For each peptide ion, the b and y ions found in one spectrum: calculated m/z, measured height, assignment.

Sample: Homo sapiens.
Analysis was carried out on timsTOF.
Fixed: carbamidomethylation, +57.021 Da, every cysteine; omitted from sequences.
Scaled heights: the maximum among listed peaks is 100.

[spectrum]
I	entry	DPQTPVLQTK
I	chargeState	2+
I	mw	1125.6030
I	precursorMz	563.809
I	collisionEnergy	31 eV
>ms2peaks
(376.219 : 83.0) [y3]
(442.193 : 44.3) [b4]
(489.303 : 34.9) [y4]
(638.314 : 100.0) [b6]
(685.424 : 87.7) [y6]
(786.472 : 80.2) [y7]
(914.531 : 41.5) [y8]

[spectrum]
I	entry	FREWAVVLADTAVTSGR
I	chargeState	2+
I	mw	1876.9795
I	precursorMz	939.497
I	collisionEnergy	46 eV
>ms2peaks
(420.220 : 85.4) [y4]
(433.219 : 26.0) [b3]
(590.326 : 72.9) [y6]
(619.299 : 52.1) [b4]
(691.373 : 56.2) [y7]
(789.404 : 74.0) [b6]
(990.521 : 47.9) [y10]
(1072.594 : 100.0) [b9]
(1089.590 : 95.8) [y11]
(1259.695 : 15.6) [y13]

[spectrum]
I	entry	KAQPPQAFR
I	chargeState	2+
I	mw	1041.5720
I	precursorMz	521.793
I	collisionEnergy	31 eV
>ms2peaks
(328.198 : 19.2) [b3]
(393.224 : 17.5) [y3]
(521.283 : 8.8) [y4]
(522.303 : 50.3) [b5]
(618.336 : 80.2) [y5]
(715.389 : 100.0) [y6]
(843.447 : 19.8) [y7]
(914.484 : 20.6) [y8]

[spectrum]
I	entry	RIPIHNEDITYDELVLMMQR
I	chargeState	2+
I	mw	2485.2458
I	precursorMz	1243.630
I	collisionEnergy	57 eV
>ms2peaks
(480.329 : 100.0) [b4]
(860.474 : 76.3) [b7]
(890.495 : 54.2) [y7]
(975.501 : 83.1) [b8]
(1019.538 : 94.9) [y8]

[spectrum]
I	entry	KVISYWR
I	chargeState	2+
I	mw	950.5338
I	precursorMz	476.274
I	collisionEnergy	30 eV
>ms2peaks
(361.198 : 19.0) [y2]
(524.262 : 31.2) [y3]
(611.294 : 100.0) [y4]
(724.378 : 97.9) [y5]
(823.446 : 49.1) [y6]

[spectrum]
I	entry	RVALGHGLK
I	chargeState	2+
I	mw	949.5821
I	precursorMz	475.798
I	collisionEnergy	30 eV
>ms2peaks
(260.197 : 22.6) [y2]
(317.218 : 30.4) [y3]
(327.214 : 35.4) [b3]
(440.298 : 18.5) [b4]
(454.277 : 74.9) [y4]
(497.319 : 100.0) [b5]
(511.299 : 37.5) [y5]
(634.378 : 48.6) [b6]
(691.400 : 45.3) [b7]
(794.488 : 35.4) [y8]
(804.484 : 10.7) [b8]

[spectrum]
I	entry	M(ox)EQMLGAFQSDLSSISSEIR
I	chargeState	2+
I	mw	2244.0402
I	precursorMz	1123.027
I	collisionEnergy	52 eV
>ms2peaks
(405.144 : 51.9) [b3]
(417.246 : 9.3) [y3]
(536.184 : 84.3) [b4]
(591.310 : 64.8) [y5]
(706.290 : 25.0) [b6]
(777.327 : 100.0) [b7]
(791.426 : 25.0) [y7]
(878.458 : 56.5) [y8]
(924.395 : 46.3) [b8]
(1052.454 : 93.5) [b9]
(1139.486 : 43.5) [b10]
(1193.601 : 12.0) [y11]
(1321.659 : 8.3) [y12]
(1468.728 : 34.3) [y13]